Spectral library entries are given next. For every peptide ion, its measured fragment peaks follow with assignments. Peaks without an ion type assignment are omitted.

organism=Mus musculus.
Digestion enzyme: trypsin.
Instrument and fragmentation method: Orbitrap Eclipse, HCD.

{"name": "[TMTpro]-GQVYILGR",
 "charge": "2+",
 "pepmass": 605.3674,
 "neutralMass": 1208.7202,
 "mz_array": [136.075,158.092,175.118,215.113,232.140,305.214,328.198,345.224,362.235,458.308,490.294,561.368,589.362,621.372,720.439,724.432,752.426,865.510],
 "intensity_array": [45,19,52,19,18,18,19,23,13,18,44,14,93,17,11,15,100,52],
 "ion": ["imm(Y)","y1-NH3","y1","y2-NH3","y2","intact tag","y3-NH3","y3","b1","y4","b2","a3","b3","y5","y6","a4","b4","b5"]}
ID confidence: 0.99

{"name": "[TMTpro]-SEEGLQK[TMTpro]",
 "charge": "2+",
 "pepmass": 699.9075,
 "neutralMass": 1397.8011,
 "mz_array": [305.214,364.251,392.247,451.320,493.294,521.289,562.352,579.379,622.337,650.332,690.903,692.463,707.354,749.485,792.443,820.438,878.527,920.497,948.497,1007.571],
 "intensity_array": [73,16,57,100,21,50,24,61,23,66,12,22,81,65,48,89,35,13,79,18],
 "ion": ["intact tag","a1","b1","y1","a2","b2","y2-NH3","y2","a3","b3","precursor-H2O++","y3","b4","y4","a5","b5","y5","a6","b6","y6"]}
ID confidence: 0.99

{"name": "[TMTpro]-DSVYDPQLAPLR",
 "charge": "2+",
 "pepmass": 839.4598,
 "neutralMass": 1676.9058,
 "mz_array": [136.075,158.092,175.119,183.149,198.123,211.144,226.118,271.177,305.214,339.203,368.229,385.256,410.240,420.241,439.266,456.292,507.273,578.346,606.342,769.404,777.465,794.488,884.432,1258.676],
 "intensity_array": [3,3,16,4,3,4,13,3,4,11,15,9,8,9,3,5,5,3,6,3,3,100,17,2],
 "ion": ["imm(Y)","y1-NH3","y1","int PL-CO","int PQ-CO","int PL","int PQ","y2-NH3","intact tag","int PQL","y3-NH3","y3","int PQLA","b1","y4-NH3","y4","b2","a3","b3","b4","y7-NH3","y7","b5","y11"]}
ID confidence: 0.99

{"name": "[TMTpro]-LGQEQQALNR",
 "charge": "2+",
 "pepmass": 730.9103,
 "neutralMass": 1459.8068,
 "mz_array": [175.119,305.215,390.304,418.299,473.283,603.378,860.479,1043.522],
 "intensity_array": [94,100,36,58,40,58,38,66],
 "ion": ["y1","intact tag","a1","b1","y4","b3","b5","y9"]}
ID confidence: 0.99